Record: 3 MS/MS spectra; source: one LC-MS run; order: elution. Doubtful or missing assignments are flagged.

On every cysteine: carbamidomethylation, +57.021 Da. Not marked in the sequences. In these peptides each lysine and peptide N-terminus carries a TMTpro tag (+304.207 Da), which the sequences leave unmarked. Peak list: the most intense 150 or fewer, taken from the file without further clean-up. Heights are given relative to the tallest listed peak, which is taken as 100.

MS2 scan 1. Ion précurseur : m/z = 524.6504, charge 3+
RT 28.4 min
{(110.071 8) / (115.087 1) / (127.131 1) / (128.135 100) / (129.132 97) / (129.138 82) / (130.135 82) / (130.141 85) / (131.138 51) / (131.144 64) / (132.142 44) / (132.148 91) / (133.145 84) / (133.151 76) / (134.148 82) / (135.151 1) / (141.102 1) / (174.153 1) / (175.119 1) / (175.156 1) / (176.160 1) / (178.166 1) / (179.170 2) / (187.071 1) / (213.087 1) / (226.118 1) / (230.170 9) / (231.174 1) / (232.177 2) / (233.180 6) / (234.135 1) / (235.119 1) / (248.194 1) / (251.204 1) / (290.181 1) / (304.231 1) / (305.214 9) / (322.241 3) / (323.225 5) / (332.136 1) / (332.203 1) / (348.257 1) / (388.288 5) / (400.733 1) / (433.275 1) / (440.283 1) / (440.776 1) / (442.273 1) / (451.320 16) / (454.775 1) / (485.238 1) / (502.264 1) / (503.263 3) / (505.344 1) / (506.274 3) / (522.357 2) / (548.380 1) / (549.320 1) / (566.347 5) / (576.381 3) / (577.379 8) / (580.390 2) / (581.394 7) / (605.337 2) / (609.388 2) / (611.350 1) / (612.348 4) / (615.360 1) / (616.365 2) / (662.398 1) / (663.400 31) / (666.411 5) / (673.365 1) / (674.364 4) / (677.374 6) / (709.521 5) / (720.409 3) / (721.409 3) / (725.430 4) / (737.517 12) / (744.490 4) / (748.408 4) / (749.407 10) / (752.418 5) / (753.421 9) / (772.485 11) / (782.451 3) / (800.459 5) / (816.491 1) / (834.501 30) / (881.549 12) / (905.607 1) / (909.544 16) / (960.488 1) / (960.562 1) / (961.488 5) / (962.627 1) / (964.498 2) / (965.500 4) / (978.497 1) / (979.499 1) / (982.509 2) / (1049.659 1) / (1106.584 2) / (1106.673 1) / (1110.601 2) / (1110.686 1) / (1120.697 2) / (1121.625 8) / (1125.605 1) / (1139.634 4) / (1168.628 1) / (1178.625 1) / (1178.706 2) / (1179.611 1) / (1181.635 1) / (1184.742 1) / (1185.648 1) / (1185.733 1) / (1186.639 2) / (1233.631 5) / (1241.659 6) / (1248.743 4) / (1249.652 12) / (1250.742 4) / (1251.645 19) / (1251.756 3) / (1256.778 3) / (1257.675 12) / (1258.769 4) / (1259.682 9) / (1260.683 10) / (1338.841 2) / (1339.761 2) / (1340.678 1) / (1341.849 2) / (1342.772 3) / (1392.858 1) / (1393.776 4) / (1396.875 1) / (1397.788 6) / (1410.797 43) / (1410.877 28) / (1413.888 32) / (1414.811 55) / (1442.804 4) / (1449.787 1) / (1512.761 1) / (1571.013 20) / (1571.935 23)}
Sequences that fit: unassigned
Observed mass: 1570.929 Da

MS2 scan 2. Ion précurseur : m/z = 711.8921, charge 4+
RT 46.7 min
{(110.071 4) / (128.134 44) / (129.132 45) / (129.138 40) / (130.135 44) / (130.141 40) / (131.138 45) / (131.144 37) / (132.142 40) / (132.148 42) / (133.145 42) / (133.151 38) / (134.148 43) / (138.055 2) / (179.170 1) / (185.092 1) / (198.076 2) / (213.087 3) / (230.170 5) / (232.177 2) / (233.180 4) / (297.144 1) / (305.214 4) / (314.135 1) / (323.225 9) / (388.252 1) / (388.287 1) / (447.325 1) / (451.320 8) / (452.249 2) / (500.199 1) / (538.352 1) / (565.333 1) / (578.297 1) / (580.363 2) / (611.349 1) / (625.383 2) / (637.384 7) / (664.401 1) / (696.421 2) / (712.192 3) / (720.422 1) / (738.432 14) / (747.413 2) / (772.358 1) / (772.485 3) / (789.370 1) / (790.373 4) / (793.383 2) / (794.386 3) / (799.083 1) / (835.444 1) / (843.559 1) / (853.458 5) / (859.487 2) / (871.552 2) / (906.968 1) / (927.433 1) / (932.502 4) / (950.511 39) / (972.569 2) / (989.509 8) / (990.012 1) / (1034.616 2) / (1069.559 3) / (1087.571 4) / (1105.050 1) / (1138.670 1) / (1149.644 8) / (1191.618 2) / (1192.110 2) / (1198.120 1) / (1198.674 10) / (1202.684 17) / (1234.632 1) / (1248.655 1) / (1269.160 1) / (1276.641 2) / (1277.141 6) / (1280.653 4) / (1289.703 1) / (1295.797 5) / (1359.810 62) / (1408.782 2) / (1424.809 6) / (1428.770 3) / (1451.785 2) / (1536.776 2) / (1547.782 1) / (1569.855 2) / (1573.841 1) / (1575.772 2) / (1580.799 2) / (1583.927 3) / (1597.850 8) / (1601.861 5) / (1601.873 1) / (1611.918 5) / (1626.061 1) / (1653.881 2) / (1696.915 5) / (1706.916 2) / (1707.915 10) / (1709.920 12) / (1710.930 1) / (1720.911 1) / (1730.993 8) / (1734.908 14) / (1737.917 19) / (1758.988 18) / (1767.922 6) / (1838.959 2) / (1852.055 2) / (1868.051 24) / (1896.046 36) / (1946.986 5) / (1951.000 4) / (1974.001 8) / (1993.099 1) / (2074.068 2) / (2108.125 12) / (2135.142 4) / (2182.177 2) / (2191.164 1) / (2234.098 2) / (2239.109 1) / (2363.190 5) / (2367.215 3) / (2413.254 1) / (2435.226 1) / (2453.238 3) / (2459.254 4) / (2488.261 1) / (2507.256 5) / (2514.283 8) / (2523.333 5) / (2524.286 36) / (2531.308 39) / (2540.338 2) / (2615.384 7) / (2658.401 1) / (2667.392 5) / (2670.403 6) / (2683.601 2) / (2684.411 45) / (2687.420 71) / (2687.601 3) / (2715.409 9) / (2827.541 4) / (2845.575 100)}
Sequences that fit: no peptide assigned
Observed mass: 2843.539 Da

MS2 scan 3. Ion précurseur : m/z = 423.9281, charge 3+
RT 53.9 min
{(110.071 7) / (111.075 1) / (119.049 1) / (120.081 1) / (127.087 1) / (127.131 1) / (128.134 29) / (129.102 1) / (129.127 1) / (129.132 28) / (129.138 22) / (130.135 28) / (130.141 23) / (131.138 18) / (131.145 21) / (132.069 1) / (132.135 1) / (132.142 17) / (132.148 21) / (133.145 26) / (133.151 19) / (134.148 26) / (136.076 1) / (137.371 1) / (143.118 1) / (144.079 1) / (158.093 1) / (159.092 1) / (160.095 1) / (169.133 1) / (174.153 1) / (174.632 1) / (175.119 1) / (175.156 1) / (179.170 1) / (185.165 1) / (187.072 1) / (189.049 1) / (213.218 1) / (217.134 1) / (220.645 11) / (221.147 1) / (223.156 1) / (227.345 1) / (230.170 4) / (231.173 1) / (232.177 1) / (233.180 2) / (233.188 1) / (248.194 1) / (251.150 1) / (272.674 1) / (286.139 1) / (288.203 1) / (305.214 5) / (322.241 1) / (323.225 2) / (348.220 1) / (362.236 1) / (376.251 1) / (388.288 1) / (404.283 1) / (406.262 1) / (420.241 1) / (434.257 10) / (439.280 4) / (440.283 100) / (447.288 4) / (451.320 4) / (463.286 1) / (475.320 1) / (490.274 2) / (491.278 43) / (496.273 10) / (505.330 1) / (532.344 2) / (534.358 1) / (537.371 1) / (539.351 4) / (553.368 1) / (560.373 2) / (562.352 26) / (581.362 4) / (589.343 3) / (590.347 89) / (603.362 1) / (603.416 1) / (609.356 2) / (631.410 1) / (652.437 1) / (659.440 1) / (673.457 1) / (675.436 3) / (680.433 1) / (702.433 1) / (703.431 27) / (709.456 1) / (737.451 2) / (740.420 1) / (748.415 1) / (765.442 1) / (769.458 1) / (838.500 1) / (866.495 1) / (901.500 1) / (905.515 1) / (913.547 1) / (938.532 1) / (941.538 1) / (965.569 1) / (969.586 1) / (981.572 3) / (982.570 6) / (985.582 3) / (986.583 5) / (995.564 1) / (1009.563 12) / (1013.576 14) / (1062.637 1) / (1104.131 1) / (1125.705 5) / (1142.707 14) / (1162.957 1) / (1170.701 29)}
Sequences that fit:
- GEVVHRLR - 75%
Observed mass: 1268.762 Da
Peak assignments:
110.071	Imm-H
111.075	Imm-H+i
127.131	reporter ion
128.134	reporter ion
129.127	reporter ion
129.132	reporter ion
129.138	reporter ion
130.135	reporter ion
130.141	reporter ion
131.138	reporter ion
131.145	reporter ion
132.135	reporter ion
132.142	reporter ion
132.148	reporter ion
133.145	reporter ion
133.151	reporter ion
134.148	reporter ion
158.093	y1-NH3
175.119	y1
288.203	y2
305.214	tag ion
362.236	b1
463.286	a2
491.278	b2
562.352	a3
581.362	y4
590.347	b3
680.433	y5
982.570	b6

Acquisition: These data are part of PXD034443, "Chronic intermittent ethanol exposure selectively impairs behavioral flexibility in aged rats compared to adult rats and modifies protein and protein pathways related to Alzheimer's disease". Biological source: Rattus norvegicus. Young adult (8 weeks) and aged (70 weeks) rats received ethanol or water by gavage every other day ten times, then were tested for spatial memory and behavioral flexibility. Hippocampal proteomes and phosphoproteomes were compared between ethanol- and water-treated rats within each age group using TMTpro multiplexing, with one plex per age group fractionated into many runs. Sample conditions: material: hippocampus; time: aged (70 weeks old at start); tmt mix: ethanol gavage and water gavage rats; fraction: 5. The protease here was trypsin. Run on Q Exactive HF.